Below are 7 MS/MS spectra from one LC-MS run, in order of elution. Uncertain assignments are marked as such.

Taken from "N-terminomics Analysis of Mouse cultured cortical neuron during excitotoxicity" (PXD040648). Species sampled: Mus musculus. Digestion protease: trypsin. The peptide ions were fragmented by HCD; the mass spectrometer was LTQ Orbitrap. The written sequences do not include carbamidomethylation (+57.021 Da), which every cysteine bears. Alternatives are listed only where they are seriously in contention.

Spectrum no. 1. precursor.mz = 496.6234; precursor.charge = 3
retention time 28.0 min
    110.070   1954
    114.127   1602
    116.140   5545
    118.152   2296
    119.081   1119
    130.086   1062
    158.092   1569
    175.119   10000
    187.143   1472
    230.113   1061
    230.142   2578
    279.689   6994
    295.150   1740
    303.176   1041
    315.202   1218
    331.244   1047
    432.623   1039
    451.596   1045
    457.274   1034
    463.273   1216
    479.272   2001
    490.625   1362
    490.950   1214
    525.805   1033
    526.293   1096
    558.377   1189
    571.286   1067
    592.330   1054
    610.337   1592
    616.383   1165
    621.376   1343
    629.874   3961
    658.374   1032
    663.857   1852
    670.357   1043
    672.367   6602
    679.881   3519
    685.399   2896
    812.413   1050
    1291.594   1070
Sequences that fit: none found

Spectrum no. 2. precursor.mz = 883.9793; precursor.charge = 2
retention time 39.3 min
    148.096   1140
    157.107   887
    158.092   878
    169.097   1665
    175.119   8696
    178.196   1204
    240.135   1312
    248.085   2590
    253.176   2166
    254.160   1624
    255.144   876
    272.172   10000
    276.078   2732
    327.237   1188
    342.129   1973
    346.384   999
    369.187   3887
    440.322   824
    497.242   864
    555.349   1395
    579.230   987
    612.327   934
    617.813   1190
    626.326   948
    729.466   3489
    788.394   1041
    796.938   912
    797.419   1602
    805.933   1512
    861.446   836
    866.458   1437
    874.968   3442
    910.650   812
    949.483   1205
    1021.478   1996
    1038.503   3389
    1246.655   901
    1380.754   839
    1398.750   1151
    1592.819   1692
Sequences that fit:
  RPDQQLQGDGK(+28.03)LIDR [fairly high]
Elemental formula: C74H127N25O25 | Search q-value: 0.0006 | Protein match: SERPINE1 mRNA-binding protein 1 (Serbp1, Q9CY58) | Position in protein: 112-126 | Organism: Mus musculus | Order not shown by the fragments: Q5-Q7, G8-D9, G10-K11, L12-D14
Annotated peaks: 175.119 -> y1 | 729.466 -> y6 | 1398.750 -> y12 | 805.933 -> y14(2+) | 254.160 -> b2 | 369.187 -> b3 | 497.242 -> b4 | 866.458 -> b7 | 1038.503 -> b9 | 626.326 -> b11(2+) | 1592.819 -> b14 | 796.938 -> b14(2+) | 157.107 -> y1-H2O | 158.092 -> y1-NH3 | 1380.754 -> y12-H2O | 797.419 -> y14-NH3(2+) | 1021.478 -> b9-NH3 | 617.813 -> b11-NH3(2+) | 788.394 -> b14-NH3(2+) | 874.968 -> prec-H2O(2+) | 327.237 -> internal GK(+28.03)L | 440.322 -> internal GK(+28.03)LI

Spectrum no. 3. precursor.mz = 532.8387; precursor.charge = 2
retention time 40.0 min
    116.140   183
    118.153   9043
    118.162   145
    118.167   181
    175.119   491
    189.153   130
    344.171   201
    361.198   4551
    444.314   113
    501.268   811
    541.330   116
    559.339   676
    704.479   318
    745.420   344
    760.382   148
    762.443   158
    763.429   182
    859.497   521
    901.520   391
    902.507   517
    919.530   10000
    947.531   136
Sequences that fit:
  (+32.06)-IPK(+32.06)SVDWR [low]
Annotated peaks: 175.119 -> y1 | 361.198 -> y2 | 919.530 -> y7 | 704.479 -> b6 | 344.171 -> y2-NH3 | 901.520 -> y7-H2O | 902.507 -> y7-NH3 | 118.153 -> a1 | 444.314 -> internal PK(+32.06)SV | 559.339 -> internal PK(+32.06)SVD | 745.420 -> internal PK(+32.06)SVDW

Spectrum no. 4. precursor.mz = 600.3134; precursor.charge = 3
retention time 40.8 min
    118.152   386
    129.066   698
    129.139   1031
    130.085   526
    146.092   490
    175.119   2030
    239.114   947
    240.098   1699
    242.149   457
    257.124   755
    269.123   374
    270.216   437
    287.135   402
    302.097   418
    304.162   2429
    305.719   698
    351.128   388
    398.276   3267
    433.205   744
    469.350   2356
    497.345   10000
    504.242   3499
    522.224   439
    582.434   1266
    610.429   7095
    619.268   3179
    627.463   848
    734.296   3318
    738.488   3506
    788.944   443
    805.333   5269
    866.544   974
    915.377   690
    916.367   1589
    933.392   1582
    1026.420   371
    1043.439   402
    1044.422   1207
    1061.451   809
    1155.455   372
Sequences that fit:
  K(+28.03)IQVLQQQADDAEER [medium]
  (+28.03)-KIQVLQQQADDAEER [very low]
The fragments leave the site open.
Annotated peaks for the leading candidate: 175.119 -> y1 | 304.162 -> y2 | 433.205 -> y3 | 504.242 -> y4 | 619.268 -> y5 | 734.296 -> y6 | 805.333 -> y7 | 933.392 -> y8 | 1061.451 -> y9 | 270.216 -> b2 | 398.276 -> b3 | 497.345 -> b4 | 610.429 -> b5 | 305.719 -> b5(2+) | 738.488 -> b6 | 866.544 -> b7 | 287.135 -> y2-NH3 | 915.377 -> y8-H2O | 916.367 -> y8-NH3 | 1043.439 -> y9-H2O | 1044.422 -> y9-NH3 | 522.224 -> y9-H2O(2+) | 129.139 -> a1 | 469.350 -> a4 | 582.434 -> a5 | 242.149 -> internal IQ | 257.124 -> internal QQ | 302.097 -> internal ADD

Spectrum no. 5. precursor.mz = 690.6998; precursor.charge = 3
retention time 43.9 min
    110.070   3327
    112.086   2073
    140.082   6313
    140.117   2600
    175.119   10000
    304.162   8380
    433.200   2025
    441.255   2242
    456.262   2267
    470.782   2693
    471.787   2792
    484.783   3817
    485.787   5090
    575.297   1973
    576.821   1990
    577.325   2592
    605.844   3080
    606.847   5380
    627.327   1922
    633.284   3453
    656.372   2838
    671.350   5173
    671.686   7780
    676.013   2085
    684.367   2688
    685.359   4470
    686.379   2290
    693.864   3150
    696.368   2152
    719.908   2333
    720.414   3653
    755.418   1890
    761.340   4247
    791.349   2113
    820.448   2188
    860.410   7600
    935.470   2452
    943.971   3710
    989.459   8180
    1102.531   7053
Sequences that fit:
  R(+28.03)QEIEQK(+28.03)LEVQAEEER [medium]
Annotated peaks: 175.119 -> y1 | 304.162 -> y2 | 433.200 -> y3 | 633.284 -> y5 | 761.340 -> y6 | 860.410 -> y7 | 989.459 -> y8 | 1102.531 -> y9 | 693.864 -> y11(2+) | 684.367 -> b5 | 484.783 -> b7(2+) | 605.844 -> b9(2+) | 685.359 -> y11-NH3(2+) | 656.372 -> a5 | 112.086 -> imm R-NH3

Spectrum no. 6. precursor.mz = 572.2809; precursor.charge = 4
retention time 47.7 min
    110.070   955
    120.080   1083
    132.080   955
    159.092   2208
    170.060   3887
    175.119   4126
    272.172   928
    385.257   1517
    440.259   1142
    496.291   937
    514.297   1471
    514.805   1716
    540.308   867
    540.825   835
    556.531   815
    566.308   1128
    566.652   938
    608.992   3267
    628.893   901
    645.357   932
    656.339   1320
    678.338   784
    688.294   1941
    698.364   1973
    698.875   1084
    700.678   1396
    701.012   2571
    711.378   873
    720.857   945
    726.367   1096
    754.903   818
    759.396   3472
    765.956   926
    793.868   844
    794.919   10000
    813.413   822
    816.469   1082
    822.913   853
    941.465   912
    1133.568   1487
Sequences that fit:
  WCDCK(+28.03)LPNSK(+28.03)QSPDEPLR [fairly high]
Elemental formula: C98H156N28O31S2 | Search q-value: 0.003 | Protein match: TAR DNA-binding protein 43 (Tardbp, Q921F2) | Position in protein: 172-189 | Organism: Mus musculus | Order not shown by the fragments: C2-D3, C4-K5, P7-K10, P13-D14, P16-L17
Annotated peaks: 175.119 -> y1 | 385.257 -> y3 | 514.297 -> y4 | 726.367 -> y6 | 813.413 -> y7 | 941.465 -> y8 | 698.364 -> y12(2+) | 754.903 -> y13(2+) | 608.992 -> y15(3+) | 700.678 -> y17(3+) | 496.291 -> y4-H2O | 159.092 -> imm W | 701.012 -> y17(3+) M+1

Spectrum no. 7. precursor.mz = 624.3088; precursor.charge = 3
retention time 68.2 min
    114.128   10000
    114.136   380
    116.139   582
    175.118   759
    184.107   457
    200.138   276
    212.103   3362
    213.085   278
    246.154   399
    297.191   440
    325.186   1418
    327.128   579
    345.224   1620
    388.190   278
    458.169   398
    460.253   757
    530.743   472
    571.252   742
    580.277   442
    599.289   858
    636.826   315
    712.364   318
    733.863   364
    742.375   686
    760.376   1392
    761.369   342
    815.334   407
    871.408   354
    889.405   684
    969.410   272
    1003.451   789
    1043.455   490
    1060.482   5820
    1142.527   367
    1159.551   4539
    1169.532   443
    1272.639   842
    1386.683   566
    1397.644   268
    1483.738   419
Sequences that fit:
  (+28.03)-IMDPNIVGNEHYDVAR [fairly high]
Elemental formula: C81H127N23O26S | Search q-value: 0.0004 | Protein match: ATP synthase F(1) complex catalytic subunit beta, mitochondrial (Atp5f1b, P56480) | Position in protein: 407-422 | Organism: Mus musculus | Order not shown by the fragments: I1-D3, H11-Y12
Annotated peaks: 175.118 -> y1 | 246.154 -> y2 | 345.224 -> y3 | 460.253 -> y4 | 760.376 -> y6 | 889.405 -> y7 | 1003.451 -> y8 | 1060.482 -> y9 | 530.743 -> y9(2+) | 1159.551 -> y10 | 580.277 -> y10(2+) | 1272.639 -> y11 | 636.826 -> y11(2+) | 1386.683 -> y12 | 1483.738 -> y13 | 742.375 -> y13(2+) | 388.190 -> b3 | 599.289 -> b5 | 712.364 -> b6 | 871.408 -> y7-H2O | 1043.455 -> y9-NH3 | 1142.527 -> y10-NH3 | 733.863 -> y13-NH3(2+) | 114.128 -> a1 | 184.107 -> internal PN-CO | 212.103 -> internal PN | 213.085 -> internal DP | 325.186 -> internal PNI | 327.128 -> internal DPN | 458.169 -> internal MDPN